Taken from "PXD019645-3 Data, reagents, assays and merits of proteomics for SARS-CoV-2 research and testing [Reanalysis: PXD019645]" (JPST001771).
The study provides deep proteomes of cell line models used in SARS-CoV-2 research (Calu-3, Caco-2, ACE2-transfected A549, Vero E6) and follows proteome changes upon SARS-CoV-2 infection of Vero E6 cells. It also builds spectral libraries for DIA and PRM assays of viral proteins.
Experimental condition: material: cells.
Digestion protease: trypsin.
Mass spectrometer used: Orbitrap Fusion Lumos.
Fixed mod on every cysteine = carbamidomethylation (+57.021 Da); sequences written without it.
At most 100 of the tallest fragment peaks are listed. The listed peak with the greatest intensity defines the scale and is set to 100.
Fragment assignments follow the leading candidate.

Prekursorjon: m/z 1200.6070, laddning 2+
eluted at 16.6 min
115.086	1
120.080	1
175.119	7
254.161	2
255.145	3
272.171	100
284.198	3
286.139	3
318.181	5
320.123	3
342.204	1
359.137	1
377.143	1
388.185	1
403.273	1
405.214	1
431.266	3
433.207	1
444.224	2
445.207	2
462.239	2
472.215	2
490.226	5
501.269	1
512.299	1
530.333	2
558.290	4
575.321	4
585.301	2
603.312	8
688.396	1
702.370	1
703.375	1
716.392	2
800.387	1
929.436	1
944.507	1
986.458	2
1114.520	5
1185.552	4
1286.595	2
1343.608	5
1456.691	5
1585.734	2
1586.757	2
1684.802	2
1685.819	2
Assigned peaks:
y1: 175.119
y2: 272.171
y4: 444.224
y7: 800.387
y8: 929.436
y9: 986.458
y11: 1114.520
y12: 1185.552
y13: 1286.595
y14: 1343.608
y15: 1456.691
y16: 1585.734
y17: 1684.802
b3: 286.139
b4: 433.207
b5: 490.226
b6: 603.312
b7: 716.392
b9: 944.507
y2-H2O: 254.161
y2-NH3: 255.145
b5-H2O: 472.215
b6-H2O: 585.301
a4: 405.214
a6: 575.321
a7: 688.396
internal GLL: 284.198
internal FGL: 318.181
internal GDF: 320.123
internal LVE: 342.204
internal GDFG: 377.143
internal FGLL: 431.266
immonium F: 120.080
y17 isotope: 1685.819
Shortlist: {"LGDFGLLVELGTAGAGEVQEGDPR": "99%"}
Mods: none; Elemental formula: C104H166N28O37; Matched intensity: 90%